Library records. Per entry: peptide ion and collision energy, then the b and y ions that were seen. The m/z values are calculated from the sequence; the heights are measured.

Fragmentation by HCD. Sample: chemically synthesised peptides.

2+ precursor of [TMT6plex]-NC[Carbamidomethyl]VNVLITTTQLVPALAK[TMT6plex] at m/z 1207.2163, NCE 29
344.21 = 30 [b1], 376.28 = 160 [y1], 447.31 = 110 [y2], 504.24 = 60 [b2],
560.40 = 80 [y3], 603.31 = 100 [b3], 631.43 = 10 [y4], 717.36 = 130 [b4],
728.49 = 999 [y5], 816.42 = 290 [b5], 827.56 = 170 [y6], 929.51 = 360 [b6],
940.64 = 90 [y7], 1042.59 = 400 [b7], 1068.70 = 90 [y8], 1143.64 = 160 [b8],
1169.75 = 90 [y9], 1244.69 = 50 [b9], 1270.79 = 100 [y10], 1345.73 = 50 [b10],
1371.84 = 250 [y11], 1473.79 = 80 [b11], 1484.92 = 130 [y12], 1586.88 = 160 [b12],
1598.01 = 120 [y13], 1685.95 = 340 [b13], 1697.08 = 20 [y14], 1811.12 = 40 [y15],
1854.04 = 10 [b15], 1967.12 = 10 [b16]

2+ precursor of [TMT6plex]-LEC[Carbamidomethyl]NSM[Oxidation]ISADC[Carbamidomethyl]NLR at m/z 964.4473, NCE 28
175.12 = 260 [y1], 288.20 = 30 [y2], 343.25 = 340 [b1], 402.25 = 60 [y3],
472.30 = 310 [b2], 562.28 = 999 [y4], 632.33 = 120 [b3], 677.30 = 60 [y5],
746.37 = 110 [b4], 748.34 = 90 [y6], 833.40 = 120 [b5], 835.37 = 200 [y7],
948.46 = 120 [y8], 980.44 = 90 [b6], 1093.52 = 110 [b7], 1095.49 = 30 [y9],
1180.55 = 30 [b8], 1182.52 = 40 [y10], 1251.59 = 30 [b9], 1296.57 = 40 [y11],
1366.62 = 140 [b10], 1456.60 = 50 [y12]

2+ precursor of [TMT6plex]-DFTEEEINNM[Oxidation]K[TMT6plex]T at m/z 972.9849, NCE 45
345.20 = 999 [b1], 477.32 = 160 [y2], 492.27 = 320 [b2], 593.31 = 280 [b3],
722.36 = 440 [b4], 851.40 = 500 [b5], 980.44 = 420 [b6], 1093.53 = 70 [b7],
1207.57 = 50 [b8], 1321.61 = 20 [b9]

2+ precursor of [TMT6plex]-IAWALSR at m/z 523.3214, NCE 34
175.12 = 669 [y1], 262.15 = 80 [y2], 343.25 = 420 [b1], 375.24 = 20 [y3],
414.29 = 310 [b2], 446.27 = 110 [y4], 600.37 = 390 [b3], 632.35 = 190 [y5],
671.41 = 999 [b4], 703.39 = 729 [y6], 784.49 = 529 [b5], 871.52 = 290 [b6]

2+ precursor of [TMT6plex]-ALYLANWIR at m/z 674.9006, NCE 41
175.12 = 999 [y1], 288.20 = 130 [y2], 301.21 = 739 [b1], 414.29 = 639 [b2],
474.28 = 130 [y3], 577.35 = 949 [b3], 588.33 = 90 [y4], 659.36 = 180 [y5],
690.44 = 769 [b4], 761.48 = 699 [b5], 772.45 = 180 [y6], 875.52 = 819 [b6],
935.51 = 280 [y7], 1048.59 = 290 [y8], 1061.60 = 60 [b7]

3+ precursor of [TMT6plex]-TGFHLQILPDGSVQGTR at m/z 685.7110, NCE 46
175.12 = 150 [y1], 276.17 = 20 [y2], 331.22 = 70 [b1], 333.19 = 50 [y3],
336.69 = 649 [b4++], 388.24 = 270 [b2], 393.23 = 100 [b5++], 410.20 = 30 [y8++],
457.26 = 80 [b6++], 461.25 = 20 [y4], 535.31 = 999 [b3], 560.32 = 20 [y5],
647.35 = 20 [y6], 672.37 = 280 [b4], 704.37 = 180 [y7], 785.45 = 40 [b5],
819.40 = 30 [y8], 913.51 = 10 [b6], 916.45 = 70 [y9], 1029.53 = 10 [y10]

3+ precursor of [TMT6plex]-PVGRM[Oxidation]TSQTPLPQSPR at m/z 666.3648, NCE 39
175.12 = 250 [y1], 272.17 = 250 [y2], 292.66 = 250 [y5++], 320.21 = 125 [b4++],
359.20 = 125 [y3], 584.32 = 874 [y5], 697.40 = 125 [y6], 707.39 = 125 [b11++],
794.45 = 999 [y7], 895.50 = 250 [y8]

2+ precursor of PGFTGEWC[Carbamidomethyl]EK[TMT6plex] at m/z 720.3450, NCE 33
155.08 = 709 [b2], 302.15 = 450 [b3], 376.28 = 500 [y1], 403.20 = 160 [b4],
460.22 = 70 [b5], 505.32 = 440 [y2], 519.25 = 10 [y6++], 569.77 = 50 [y7++],
589.26 = 220 [b6], 643.31 = 30 [y8++], 665.35 = 999 [y3], 671.82 = 20 [y9++],
775.34 = 60 [b7], 851.43 = 839 [y4], 935.37 = 20 [b8], 980.47 = 200 [y5],
1037.49 = 519 [y6], 1064.41 = 20 [b9], 1138.54 = 290 [y7], 1285.61 = 50 [y8],
1342.63 = 70 [y9]

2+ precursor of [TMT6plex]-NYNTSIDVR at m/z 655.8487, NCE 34
175.12 = 120 [y1], 274.19 = 999 [y2], 344.21 = 70 [b1], 507.28 = 30 [b2],
621.32 = 30 [b3], 722.37 = 20 [b4], 809.40 = 30 [b5], 922.48 = 10 [b6],
1037.51 = 160 [b7]

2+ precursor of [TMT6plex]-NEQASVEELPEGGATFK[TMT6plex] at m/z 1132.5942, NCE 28
344.21 = 60 [b1], 376.28 = 170 [y1], 473.26 = 150 [b2], 523.34 = 130 [y2],
601.31 = 150 [b3], 624.39 = 120 [y3], 672.35 = 190 [b4], 695.43 = 50 [y4],
752.45 = 60 [y5], 759.38 = 140 [b5], 809.47 = 220 [y6], 858.45 = 220 [b6],
938.51 = 20 [y7], 987.49 = 190 [b7], 1035.57 = 999 [y8], 1116.54 = 320 [b8],
1148.65 = 260 [y9], 1229.62 = 609 [b9], 1277.69 = 110 [y10], 1406.74 = 190 [y11],
1455.72 = 60 [b11], 1505.80 = 70 [y12], 1569.76 = 20 [b13], 1592.84 = 80 [y13],
1640.80 = 20 [b14], 1663.87 = 60 [y14]

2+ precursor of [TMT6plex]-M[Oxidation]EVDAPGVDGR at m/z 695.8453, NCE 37
175.12 = 80 [y1], 232.14 = 999 [y2], 347.17 = 30 [y3], 377.21 = 40 [b1],
503.26 = 40 [y5], 506.25 = 40 [b2], 600.31 = 120 [y6], 605.32 = 20 [b3],
671.35 = 829 [y7], 720.34 = 140 [b4], 786.37 = 70 [y8], 791.38 = 80 [b5],
885.44 = 80 [y9], 945.45 = 30 [b7], 1014.49 = 90 [y10], 1159.55 = 40 [b9]

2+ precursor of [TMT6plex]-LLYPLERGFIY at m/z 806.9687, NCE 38
182.08 = 50 [y1], 295.17 = 100 [y2], 343.25 = 999 [b1], 456.34 = 849 [b2],
557.84 = 170 [b7++], 586.36 = 60 [b8++], 619.40 = 819 [b3], 655.36 = 290 [y5],
659.89 = 240 [b9++], 716.43 = 190 [b10++], 784.40 = 50 [y6], 829.54 = 190 [b5],
897.48 = 40 [y7], 958.58 = 120 [b6], 994.54 = 659 [y8], 1157.60 = 370 [y9],
1270.68 = 430 [y10]

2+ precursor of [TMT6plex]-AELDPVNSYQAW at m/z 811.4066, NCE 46
205.10 = 60 [y1], 276.13 = 20 [y2], 301.21 = 90 [b1], 430.25 = 270 [b2],
543.33 = 120 [b3], 658.36 = 999 [b4], 755.41 = 110 [b5], 854.48 = 80 [b6],
968.53 = 30 [b7], 1055.56 = 10 [b8]

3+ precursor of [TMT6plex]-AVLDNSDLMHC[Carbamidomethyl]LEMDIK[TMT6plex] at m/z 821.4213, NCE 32
301.21 = 140 [b1], 376.28 = 599 [y1], 400.28 = 160 [b2], 489.36 = 789 [y2],
513.36 = 160 [b3], 569.30 = 30 [y7++], 604.39 = 470 [y3], 628.39 = 350 [b4],
637.83 = 809 [y8++], 663.34 = 619 [b10++], 703.35 = 140 [y9++], 735.43 = 539 [y4],
742.43 = 80 [b5], 743.36 = 769 [b11++], 759.89 = 170 [y10++], 799.90 = 330 [b12++],
817.40 = 30 [y11++], 829.46 = 60 [b6], 917.94 = 140 [y13++], 929.94 = 60 [b14++],
944.49 = 999 [b7], 975.45 = 50 [y14++], 977.55 = 769 [y6], 987.45 = 470 [b15++],
1031.99 = 70 [y15++], 1043.99 = 60 [b16++], 1057.57 = 649 [b8], 1137.58 = 799 [y7],
1188.61 = 919 [b9], 1274.64 = 270 [y8], 1325.67 = 50 [b10], 1405.68 = 50 [y9]